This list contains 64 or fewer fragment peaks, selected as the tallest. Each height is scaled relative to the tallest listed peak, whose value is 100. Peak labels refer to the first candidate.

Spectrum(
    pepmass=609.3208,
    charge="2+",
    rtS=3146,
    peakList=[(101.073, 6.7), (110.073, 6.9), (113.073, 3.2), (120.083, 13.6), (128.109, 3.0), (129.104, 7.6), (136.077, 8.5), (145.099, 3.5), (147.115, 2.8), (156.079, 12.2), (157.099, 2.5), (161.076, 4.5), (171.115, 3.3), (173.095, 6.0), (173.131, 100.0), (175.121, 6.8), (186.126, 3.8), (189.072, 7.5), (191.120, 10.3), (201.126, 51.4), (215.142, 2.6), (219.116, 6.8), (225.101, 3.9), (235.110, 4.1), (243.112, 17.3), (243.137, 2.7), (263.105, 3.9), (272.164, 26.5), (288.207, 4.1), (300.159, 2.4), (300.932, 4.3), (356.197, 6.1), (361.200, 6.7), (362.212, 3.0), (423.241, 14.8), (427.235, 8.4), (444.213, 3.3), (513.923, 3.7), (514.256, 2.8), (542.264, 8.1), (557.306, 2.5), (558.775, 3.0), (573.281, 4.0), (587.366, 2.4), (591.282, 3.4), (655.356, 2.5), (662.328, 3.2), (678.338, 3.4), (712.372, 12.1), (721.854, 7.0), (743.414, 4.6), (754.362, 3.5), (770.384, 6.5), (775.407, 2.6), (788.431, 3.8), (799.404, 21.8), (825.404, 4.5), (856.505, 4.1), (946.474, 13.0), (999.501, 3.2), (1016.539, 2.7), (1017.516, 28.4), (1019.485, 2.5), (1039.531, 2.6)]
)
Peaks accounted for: 156.079 [y(1) +H], 243.112 [y(2) +S], 356.197 [y(3) +L], 427.235 [y(4) +A], 542.264 [y(5) +D], 712.372 [y(7) +GL], 799.404 [y(8) +S], 946.474 [y(9) +F], 1017.516 [y(10) +A], 201.126 [b(2) +TV], 272.164 [b(3) +A], 225.101 [y(2)-H2O], 999.501 [y(10)-H2O], 173.131 [a(2)], 171.115 [int. VA], 191.120 [int. AF-CO], 219.116 [int. AF], 235.110 [int. FS], 300.159 [int. LDA], 110.073 [imm. H], 120.083 [imm. F]
Interpretation: TVAFSGLDALSH, 0.99
Modifications: none; Theoretical neutral mass: 1216.6088 Da; Explained intensity: 66%; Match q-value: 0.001; Measured neutral mass: 1216.627 Da; Order taken from the database: T1-V2, G6-L7

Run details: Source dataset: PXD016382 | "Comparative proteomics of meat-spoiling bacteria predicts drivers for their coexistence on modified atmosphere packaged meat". Experimental condition: material: bacterial cells; medium: meat simulation medium; time: exponential growth phase. Proteolytic enzyme: trypsin. Which instrument and fragmentation? Q Exactive HF-X and HCD.